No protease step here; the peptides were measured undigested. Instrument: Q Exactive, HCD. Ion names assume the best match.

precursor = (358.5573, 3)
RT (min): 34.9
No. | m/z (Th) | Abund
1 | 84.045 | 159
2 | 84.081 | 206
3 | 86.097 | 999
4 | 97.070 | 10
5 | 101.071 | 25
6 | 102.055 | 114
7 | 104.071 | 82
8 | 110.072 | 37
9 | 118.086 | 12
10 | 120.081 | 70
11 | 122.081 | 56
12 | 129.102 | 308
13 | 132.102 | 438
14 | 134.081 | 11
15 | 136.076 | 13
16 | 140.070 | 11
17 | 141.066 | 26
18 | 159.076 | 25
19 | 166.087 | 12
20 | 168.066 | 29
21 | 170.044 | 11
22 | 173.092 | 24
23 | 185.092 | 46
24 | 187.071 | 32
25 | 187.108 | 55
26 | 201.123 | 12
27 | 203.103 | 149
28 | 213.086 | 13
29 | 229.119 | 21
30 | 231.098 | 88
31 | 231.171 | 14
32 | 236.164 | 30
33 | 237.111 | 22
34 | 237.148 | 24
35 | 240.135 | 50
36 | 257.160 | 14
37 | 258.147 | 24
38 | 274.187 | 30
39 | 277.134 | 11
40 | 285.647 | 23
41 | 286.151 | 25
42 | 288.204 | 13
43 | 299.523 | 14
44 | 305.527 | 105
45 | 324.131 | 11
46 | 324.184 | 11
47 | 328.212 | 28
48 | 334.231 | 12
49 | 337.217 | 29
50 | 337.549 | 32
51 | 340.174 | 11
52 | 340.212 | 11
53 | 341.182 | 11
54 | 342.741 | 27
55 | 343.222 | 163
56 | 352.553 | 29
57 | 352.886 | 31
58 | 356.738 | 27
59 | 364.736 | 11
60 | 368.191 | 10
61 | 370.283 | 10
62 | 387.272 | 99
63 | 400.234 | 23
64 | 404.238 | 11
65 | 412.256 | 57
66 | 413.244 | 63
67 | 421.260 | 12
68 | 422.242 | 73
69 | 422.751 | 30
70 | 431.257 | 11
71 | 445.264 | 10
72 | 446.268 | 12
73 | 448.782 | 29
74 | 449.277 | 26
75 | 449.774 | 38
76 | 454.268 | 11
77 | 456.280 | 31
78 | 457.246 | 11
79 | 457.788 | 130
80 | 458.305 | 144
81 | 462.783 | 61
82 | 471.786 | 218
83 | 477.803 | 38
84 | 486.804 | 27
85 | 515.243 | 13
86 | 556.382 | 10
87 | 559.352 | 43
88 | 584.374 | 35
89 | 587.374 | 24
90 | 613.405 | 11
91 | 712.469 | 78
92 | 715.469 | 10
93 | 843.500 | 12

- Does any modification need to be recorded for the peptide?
  No, nothing to report.

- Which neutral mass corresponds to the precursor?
  The expression (m/z − 1.00728) × 3 evaluates to 1072.650 Da.

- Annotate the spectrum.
    84.05 E-H2O immonium
  84.08 K-NH3 immonium
  86.10 L/I immonium
  102.06 E immonium
  132.10 y1
  203.10 a2
  213.09 b2-H2O
  231.10 b2
  231.17 y2
  240.14 int. EK-H2O
  258.15 int. EK
  341.18 b3-H2O
  352.55 p-H2O^3
  352.89 p-NH3^3
  364.74 b6^2
  370.28 int. KKL
  413.24 b7-H2O^2
  456.28 y4-H2O
  462.78 b8-H2O^2
  471.79 b8^2
  477.80 y8-H2O^2
  486.80 y8^2
  587.37 y5
  715.47 y6
  843.50 b7

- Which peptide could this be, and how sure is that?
  1) TEKKLKDVL (very strong, 99%)

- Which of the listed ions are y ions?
  y1, y2, y5, y6 and y8.